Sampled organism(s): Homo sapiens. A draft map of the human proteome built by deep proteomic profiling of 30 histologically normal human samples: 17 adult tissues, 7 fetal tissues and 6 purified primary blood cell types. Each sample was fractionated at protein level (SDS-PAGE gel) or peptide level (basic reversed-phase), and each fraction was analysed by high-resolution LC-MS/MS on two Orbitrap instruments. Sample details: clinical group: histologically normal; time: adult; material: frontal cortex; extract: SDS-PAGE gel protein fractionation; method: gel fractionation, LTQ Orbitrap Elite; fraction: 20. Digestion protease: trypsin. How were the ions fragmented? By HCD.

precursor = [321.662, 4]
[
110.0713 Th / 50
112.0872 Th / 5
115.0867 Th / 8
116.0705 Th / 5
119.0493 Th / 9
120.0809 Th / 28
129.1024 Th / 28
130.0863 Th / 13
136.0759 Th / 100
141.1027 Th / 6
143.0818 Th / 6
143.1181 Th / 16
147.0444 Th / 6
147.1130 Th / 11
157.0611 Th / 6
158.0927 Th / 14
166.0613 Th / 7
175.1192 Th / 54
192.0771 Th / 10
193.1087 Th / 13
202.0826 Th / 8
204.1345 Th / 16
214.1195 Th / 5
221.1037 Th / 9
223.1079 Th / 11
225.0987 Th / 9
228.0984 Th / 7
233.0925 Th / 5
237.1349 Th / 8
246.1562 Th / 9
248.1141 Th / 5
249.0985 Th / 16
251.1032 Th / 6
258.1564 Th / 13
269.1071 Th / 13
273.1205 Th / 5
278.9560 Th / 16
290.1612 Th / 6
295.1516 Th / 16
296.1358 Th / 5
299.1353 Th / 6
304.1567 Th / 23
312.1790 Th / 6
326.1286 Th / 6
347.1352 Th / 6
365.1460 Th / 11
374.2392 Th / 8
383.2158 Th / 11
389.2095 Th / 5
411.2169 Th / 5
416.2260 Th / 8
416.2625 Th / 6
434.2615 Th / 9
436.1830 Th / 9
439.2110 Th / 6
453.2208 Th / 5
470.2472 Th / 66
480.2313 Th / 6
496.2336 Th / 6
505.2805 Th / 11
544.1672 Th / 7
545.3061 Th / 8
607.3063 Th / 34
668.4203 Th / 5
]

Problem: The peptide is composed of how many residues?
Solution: The peptide has 12 residues.

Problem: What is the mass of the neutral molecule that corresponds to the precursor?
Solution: Applying (m/z − 1.00728) × 4 yields 1282.619 Da.

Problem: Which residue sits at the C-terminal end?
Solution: R = arginine.

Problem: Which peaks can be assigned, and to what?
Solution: 136.08 = imm. Y, 470.25 = y4+, 175.12 = y1+, 110.07 = imm. H, 607.31 = y5+, 304.16 = y5++, 295.15 = y2-NH3+, 158.09 = y1-NH3+, 365.15 = b3+, 383.22 = y3+, 223.11 = a2+, 436.18 = b4+, 225.10 = internal HS, 202.08 = internal SN, 237.13 = internal VH, 115.09 = internal AA-CO, 143.08 = internal AA, 312.18 = y2+, 347.14 = b3-H2O+, 251.10 = b2+, 453.22 = y4-NH3+, 296.14 = internal HSA, 112.09 = imm. R-NH3, 273.12 = internal SNA, 214.12 = internal AAA, 389.21 = y7++, 233.09 = b2-H2O+

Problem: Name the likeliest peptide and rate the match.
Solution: YSNAAAVHSAHR 0.99

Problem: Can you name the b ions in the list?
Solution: b2, b3 and b4.